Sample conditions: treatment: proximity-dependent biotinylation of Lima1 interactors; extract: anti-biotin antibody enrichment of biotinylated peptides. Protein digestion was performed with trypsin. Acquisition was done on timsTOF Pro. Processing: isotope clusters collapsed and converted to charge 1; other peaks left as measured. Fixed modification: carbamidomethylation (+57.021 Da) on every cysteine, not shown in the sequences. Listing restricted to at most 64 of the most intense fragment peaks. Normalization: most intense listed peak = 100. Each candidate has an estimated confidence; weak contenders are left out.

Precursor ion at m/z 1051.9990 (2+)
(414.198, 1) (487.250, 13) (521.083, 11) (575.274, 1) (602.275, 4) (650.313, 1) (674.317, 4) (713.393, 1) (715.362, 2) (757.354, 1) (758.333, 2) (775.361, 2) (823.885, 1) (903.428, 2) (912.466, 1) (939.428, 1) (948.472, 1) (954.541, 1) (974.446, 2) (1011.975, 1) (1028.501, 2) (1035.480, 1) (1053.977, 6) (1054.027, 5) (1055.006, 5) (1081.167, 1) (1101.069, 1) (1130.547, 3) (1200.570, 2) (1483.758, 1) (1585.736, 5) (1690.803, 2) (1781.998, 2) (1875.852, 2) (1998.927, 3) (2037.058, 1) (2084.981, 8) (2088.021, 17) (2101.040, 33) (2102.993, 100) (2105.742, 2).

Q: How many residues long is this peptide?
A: 19 residues in total.

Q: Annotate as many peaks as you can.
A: 487.250 -> y4 | 602.275 -> y5 | 715.362 -> y6 | 1200.570 -> y11 | 1875.852 -> y17 | 414.198 -> b4 | 674.317 -> b6 | 775.361 -> b7 | 903.428 -> b8 | 974.446 -> b9 | 1130.547 -> b11 | 757.354 -> b7-H2O | 758.333 -> b7-NH3 | 2102.993 -> precursor

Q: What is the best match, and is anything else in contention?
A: NIADLM[Oxidation]TQAGVEELDPENK [99%]